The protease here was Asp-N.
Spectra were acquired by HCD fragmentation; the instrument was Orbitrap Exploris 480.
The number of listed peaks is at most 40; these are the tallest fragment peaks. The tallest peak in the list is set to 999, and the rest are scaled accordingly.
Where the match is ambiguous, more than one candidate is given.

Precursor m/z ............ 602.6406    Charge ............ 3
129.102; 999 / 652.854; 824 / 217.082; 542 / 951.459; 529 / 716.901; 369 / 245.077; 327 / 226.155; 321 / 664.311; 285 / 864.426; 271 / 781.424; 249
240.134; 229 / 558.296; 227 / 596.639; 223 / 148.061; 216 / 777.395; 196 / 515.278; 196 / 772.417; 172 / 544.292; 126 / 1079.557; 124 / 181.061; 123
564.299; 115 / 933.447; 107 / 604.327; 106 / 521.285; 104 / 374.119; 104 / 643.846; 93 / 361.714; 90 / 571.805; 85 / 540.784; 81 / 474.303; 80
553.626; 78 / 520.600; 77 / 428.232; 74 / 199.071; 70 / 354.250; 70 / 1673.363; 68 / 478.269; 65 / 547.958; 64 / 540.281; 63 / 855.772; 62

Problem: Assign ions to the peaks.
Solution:
- y1, 148.061
- y5, 664.311
- y6, 777.395
- y7, 864.426
- y8, 951.459
- y9, 1079.557
- y9^2+, 540.281
- y10^2+, 604.327
- y11^2+, 652.854
- y12^2+, 716.901
- y12^3+, 478.269
- y13^2+, 781.424
- y13^3+, 521.285
- y14^3+, 564.299
- b2, 245.077
- b3, 374.119
- b7^2+, 428.232
- b10^2+, 571.805
- y8-H2O, 933.447
- y11-H2O^2+, 643.846
- y13-H2O^2+, 772.417
- a2, 217.082
- precursor-H2O^3+, 596.639
- internal KP, 226.155
- internal KPK, 354.250
- y9^2+ M+1, 540.784

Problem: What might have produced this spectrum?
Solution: DEEKPKKSSLC[+57.0215]RTVE, probability 99%